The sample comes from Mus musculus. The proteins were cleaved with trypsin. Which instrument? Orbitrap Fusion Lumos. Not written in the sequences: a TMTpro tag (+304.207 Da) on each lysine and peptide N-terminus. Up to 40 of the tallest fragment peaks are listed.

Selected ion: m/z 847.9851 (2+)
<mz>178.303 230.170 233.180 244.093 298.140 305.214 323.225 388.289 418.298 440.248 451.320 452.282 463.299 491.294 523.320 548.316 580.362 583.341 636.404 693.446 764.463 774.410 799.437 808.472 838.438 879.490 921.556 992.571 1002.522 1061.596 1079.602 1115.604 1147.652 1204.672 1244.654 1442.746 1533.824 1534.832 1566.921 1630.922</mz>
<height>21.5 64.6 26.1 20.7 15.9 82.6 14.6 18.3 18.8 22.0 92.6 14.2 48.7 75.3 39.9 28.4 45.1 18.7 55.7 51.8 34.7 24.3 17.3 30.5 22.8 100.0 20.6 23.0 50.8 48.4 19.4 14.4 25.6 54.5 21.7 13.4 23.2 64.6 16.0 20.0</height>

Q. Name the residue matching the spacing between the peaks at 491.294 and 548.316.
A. A difference of 57.022 is observed; it matches glycine (G), residue mass 57.021.

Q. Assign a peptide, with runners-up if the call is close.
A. WGPELDIEK [very strong]

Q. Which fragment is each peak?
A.
m/z 305.214: intact tag
m/z 451.320: y1
m/z 463.299: a1
m/z 491.294: b1
m/z 548.316: b2
m/z 580.362: y2
m/z 693.446: y3
m/z 774.410: b4
m/z 808.472: y4
m/z 921.556: y5
m/z 1002.522: b6
m/z 1115.604: b7
m/z 1147.652: y7
m/z 1204.672: y8
m/z 1244.654: b8

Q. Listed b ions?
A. b1, b2, b4, b6, b7 and b8.

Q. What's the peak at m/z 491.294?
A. The identity of the m/z 491.294 peak is b1: the first residue (W), charge 1+.

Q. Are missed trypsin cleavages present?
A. None.

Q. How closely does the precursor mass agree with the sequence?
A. The m/z calculates to 847.9841, so the error is +1.2 ppm.